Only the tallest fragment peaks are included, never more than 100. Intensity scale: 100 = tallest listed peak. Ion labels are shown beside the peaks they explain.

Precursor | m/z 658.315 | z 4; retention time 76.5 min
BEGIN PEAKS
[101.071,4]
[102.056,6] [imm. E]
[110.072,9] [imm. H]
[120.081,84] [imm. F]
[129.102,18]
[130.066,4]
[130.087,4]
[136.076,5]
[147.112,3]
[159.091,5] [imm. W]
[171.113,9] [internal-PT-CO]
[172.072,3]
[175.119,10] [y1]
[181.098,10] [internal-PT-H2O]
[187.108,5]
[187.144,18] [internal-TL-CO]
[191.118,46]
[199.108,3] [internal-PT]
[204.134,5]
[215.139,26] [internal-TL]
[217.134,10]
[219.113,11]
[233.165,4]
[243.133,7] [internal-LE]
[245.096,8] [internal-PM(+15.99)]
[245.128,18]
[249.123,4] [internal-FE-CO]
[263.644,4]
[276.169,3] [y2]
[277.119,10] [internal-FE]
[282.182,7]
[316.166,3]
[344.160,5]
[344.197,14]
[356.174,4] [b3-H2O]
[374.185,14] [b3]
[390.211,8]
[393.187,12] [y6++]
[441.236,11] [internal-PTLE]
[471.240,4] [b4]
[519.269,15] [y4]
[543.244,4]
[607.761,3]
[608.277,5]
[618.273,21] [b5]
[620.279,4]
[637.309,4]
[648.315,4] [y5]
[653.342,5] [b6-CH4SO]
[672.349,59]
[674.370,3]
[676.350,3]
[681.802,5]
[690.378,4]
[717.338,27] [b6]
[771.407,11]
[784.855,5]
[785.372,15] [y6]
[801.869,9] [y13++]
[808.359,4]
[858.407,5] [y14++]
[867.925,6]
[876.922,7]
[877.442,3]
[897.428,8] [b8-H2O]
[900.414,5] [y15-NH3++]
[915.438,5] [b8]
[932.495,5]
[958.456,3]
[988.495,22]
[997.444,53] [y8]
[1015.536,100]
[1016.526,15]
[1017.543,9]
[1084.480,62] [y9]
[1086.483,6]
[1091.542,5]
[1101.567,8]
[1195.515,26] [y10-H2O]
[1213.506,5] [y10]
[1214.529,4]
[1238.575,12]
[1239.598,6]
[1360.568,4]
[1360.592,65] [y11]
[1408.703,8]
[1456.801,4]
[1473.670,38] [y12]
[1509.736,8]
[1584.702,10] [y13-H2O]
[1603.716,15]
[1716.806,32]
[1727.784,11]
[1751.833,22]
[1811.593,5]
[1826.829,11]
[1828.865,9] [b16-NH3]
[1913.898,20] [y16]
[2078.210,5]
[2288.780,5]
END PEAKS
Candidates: {"KNMPM(+15.99)VPTLELFESPDHEGWTR": 0.99}
Chemical formula: C116H176N30O36S2 | Share of listed intensity explained: 51% | Backbone bonds with an ion: 16 of 21 | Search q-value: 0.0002 | Source protein: Cytosol aminopeptidase (S-Lap7, Q500X4) | Residues: 174-195 | Organism: Drosophila melanogaster | Neutral mass: 2629.231 Da | Order not shown by the fragments: K1-M3, P7-T8, P15-D16, G19-W20

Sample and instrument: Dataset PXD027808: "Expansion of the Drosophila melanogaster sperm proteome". Species: Drosophila melanogaster. Experimental condition: strain: w1118; material: sperm from seminal vesicles; time: 7 days old; medium: cornmeal medium. For digestion, trypsin was used. MS instrument: Q Exactive.